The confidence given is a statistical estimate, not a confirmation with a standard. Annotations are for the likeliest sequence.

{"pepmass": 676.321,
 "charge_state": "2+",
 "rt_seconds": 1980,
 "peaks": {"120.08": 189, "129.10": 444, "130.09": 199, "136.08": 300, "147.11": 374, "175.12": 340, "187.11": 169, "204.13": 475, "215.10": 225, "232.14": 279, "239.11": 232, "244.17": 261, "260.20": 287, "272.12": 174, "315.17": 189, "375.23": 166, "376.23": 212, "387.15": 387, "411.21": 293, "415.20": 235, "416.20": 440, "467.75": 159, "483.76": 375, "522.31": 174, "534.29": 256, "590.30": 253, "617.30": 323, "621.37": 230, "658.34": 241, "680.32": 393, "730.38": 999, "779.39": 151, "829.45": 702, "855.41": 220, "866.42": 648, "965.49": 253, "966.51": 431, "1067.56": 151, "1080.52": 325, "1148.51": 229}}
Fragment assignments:
ion	m/z
y8	866.42
y2	204.13
y1-H2O	129.10
y6	680.32
b4	387.15
y1	147.11
y10	1080.52
y11^2	590.30
y9	965.49
b11	1148.51
y1-NH3	130.09
y3-H2O	315.17
b3	272.12
y2-NH3	187.11
y7	779.39
Possible sequences: {"GDVDVSVPEVEGK with a sodium ion in place of a proton (+21.982 Da); the site is not settled": "90%"}
Taxon: Homo sapiens

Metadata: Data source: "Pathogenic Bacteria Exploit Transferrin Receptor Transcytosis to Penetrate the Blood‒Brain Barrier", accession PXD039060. The specimen is from Homo sapiens. Sample conditions: strain: HBMEC (human brain microvascular endothelial cells). Proteins were subjected to digestion with trypsin. The peptide ions were fragmented by HCD; the mass spectrometer was Q Exactive HF.